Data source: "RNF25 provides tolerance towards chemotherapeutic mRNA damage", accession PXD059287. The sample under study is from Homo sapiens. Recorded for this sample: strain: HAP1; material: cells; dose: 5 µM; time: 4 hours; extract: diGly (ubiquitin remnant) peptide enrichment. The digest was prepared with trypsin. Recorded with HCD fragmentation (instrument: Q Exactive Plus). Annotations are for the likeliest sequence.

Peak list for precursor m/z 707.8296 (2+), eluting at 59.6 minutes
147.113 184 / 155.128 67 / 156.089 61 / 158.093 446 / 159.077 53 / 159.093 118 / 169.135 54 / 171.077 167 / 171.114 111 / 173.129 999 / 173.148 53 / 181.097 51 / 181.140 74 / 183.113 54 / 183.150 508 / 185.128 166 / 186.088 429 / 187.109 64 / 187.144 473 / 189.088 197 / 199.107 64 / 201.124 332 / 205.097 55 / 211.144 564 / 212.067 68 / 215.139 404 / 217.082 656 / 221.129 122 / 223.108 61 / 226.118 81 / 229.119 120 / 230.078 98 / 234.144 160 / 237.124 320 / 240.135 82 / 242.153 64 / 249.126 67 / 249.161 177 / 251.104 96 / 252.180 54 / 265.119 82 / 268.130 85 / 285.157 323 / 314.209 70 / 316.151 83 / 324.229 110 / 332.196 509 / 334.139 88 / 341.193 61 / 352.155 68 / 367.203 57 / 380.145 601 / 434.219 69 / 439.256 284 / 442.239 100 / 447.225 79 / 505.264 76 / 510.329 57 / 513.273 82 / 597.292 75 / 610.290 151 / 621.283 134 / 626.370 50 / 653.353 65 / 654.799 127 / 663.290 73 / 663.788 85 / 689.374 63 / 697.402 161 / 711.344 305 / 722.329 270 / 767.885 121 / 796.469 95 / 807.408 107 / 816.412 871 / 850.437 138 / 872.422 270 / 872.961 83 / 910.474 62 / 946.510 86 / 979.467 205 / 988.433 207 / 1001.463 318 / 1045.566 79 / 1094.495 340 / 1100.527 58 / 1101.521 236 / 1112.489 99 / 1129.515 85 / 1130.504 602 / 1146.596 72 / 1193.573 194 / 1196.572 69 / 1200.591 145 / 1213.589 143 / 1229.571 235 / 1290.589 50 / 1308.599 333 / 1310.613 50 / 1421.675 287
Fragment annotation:
mz,ion
1130.504,y8+
332.196,y2+
158.093,a2+
186.088,b2+
285.157,b3+
1001.463,y7+
872.422,y6+
1229.571,y9+
185.128,y1+
610.290,y4+
1112.489,y8-H2O+
268.130,b3-NH3+
447.225,y3+
Candidate sequences:
1) NAVEEYVYDFR[Label:13C(6)15N(4)] (very strong)
Precursor mass error: +0.4 ppm
Explained intensity: 21%
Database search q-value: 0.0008
Precursor neutral mass: 1413.645 Da